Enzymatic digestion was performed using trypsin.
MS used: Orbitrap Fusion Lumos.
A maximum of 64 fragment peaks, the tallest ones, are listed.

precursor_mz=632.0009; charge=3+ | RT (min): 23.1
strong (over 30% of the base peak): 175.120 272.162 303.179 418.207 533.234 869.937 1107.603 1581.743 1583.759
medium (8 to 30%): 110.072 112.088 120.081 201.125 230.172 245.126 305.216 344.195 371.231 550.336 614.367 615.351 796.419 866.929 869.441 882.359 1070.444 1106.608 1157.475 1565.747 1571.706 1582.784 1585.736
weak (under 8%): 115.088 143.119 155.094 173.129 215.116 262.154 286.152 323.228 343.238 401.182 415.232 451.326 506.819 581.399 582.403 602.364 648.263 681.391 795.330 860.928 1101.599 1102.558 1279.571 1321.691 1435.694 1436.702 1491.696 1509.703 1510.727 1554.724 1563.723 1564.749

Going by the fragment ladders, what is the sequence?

The 3+ precursor ion, m/z 632.0009, has neutral mass 1892.981 Da.

y series, read from the C-terminus, beginning at water plus a proton (19.018):
y1 175.120: +156.102 = R
y(n) 303.179: +128.059 = a mass that would fit Q, or A + G
y(n) 418.207: +115.028 = D
y(n) 533.234: +115.027 = D
y(n) 648.263: +115.029 = D
y(n) 795.330: +147.067 = F
y(n) 882.359: +87.029 = S
y(n) 1070.444: +188.085 = a mass that would fit S + T
y(n) 1157.475: +87.031 = S
The last y ion falls 736.51 short of MH+, which corresponds to K(+304.21) with the terminal +304.21

What the steps support is (+304.21)-K(+304.21)S[188.085]SFDDD[128.059]R; they leave the rest open.

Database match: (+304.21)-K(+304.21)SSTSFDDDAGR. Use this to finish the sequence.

188.085 Da is ST, whose residues add up to 188.080.
128.059 Da is AG, whose residues add up to 128.059.
Whole peptide: calculated 1892.973 Da, measured 1892.981.

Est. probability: 0.99
Fragment matches: 112.09 (imm. R-NH3), 120.08 (imm. F), 175.12 (y1), 215.12 (y2-NH3), 286.15 (y3-NH3), 303.18 (y3), 305.22 (cleaved tag), 401.18 (y4-NH3), 418.21 (y4), 506.82 (b4²⁺), 533.23 (y5), 550.34 (b5²⁺), 648.26 (y6), 681.39 (b7²⁺), 795.33 (y7), 796.42 (b9²⁺), 882.36 (y8), 1070.44 (y10), 1157.48 (y11)